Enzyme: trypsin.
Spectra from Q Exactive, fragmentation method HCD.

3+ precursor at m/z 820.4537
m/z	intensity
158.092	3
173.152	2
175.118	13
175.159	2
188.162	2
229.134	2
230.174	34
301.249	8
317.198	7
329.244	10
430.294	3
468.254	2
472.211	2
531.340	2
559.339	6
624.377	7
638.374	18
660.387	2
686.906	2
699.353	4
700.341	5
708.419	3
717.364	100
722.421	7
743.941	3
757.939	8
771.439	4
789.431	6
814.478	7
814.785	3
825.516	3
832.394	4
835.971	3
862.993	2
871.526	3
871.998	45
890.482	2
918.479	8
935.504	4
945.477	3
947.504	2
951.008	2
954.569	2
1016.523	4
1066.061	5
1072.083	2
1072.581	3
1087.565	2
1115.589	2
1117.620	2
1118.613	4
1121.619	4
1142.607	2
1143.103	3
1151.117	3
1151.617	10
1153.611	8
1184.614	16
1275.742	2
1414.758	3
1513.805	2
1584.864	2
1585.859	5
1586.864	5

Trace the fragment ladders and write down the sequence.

For precursor m/z 820.4537 and charge 3+: neutral mass 2458.339 Da.

The y-ion series, read from the C-terminus, with a start of 19.018 (water plus a proton):
y1 175.118: +156.100 = R
y3 317.198: +142.080 = possibly A + A
y ion 717.364: +400.166 = residues left unassigned
y ion 832.394: +115.030 = D
y ion 945.477: +113.083 = L/I
y ion 1016.523: +71.046 = A
y ion 1087.565: +71.042 = A
y ion 1184.614: +97.049 = P
From the final y ion to the full peptide (MH+): 1274.73 = residues left unassigned

b series, read from the N-terminus, starting from a proton (1.007):
b1 329.244: +328.237 = V with the terminal +229.16
b2 430.294: +101.050 = T
b3 559.339: +129.045 = E
b4 660.387: +101.048 = T
b5 789.431: +129.044 = E
b6 918.479: +129.048 = E
b7 1275.742: +357.263 = K(+229.16)

Result: (+229.16)-VTETEEK(+229.16)PAALD<400.166><142.080>R, incomplete where a mass is shown. Any L could be I.

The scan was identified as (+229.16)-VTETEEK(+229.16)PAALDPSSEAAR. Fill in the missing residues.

PSSE weighs 400.159, for the gap of 400.166.
AA weighs 142.074, for the gap of 142.080.
Whole peptide: calculated 2458.296 Da, measured 2458.339.

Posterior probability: 0.99
Fragment matches:
158.092,y1-NH3+
175.118,y1+
229.134,y2-NH3+
230.174,tag ion
301.249,a1+
317.198,y3+
329.244,b1+
430.294,b2+
468.254,int PAALD
472.211,int PSSEA
531.340,a3+
559.339,b3+
638.374,b7++
660.387,b4+
686.906,b8++
699.353,y7-H2O+
700.341,y7-NH3+
717.364,y7+
722.421,b9++
757.939,b10++
771.439,y13++
789.431,b5+
814.478,b11++
814.785,prec-NH3+++
832.394,y8+
835.971,y14++
862.993,b12-H2O++
871.998,b12++
890.482,a6+
918.479,b6+
945.477,y9+
951.008,y16++
1016.523,y10+
1066.061,y18++
1072.083,b16++
1072.581,b16++ isotope
1087.565,y11+
1143.103,b18++
1184.614,y12+
1275.742,b7+